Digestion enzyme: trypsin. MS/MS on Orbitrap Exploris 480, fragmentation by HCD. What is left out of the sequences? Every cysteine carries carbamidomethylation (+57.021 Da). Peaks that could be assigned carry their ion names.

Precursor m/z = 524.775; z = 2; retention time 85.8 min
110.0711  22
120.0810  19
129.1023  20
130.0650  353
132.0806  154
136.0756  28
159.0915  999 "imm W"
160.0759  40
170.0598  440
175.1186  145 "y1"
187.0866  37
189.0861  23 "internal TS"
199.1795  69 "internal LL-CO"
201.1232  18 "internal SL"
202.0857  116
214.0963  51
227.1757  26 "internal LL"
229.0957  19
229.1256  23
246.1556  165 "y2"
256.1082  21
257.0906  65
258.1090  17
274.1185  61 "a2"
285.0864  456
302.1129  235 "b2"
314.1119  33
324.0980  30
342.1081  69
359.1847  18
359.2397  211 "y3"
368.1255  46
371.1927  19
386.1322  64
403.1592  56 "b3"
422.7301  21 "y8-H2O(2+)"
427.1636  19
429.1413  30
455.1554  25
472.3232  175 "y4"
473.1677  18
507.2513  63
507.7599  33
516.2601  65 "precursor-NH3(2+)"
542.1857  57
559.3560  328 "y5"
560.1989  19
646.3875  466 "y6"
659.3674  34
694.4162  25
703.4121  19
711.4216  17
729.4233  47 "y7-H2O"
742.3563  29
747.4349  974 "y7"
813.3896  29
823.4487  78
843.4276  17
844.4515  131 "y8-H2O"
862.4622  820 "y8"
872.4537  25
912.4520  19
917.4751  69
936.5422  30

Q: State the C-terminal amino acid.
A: Residue: arginine (R).

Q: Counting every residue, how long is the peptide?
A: Length: 9 residues.

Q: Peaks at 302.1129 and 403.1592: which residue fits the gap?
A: For a gap of 101.0463, the match is threonine (T), with residue mass 101.0477.

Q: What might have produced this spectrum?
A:
  WDTSSLLAR 99%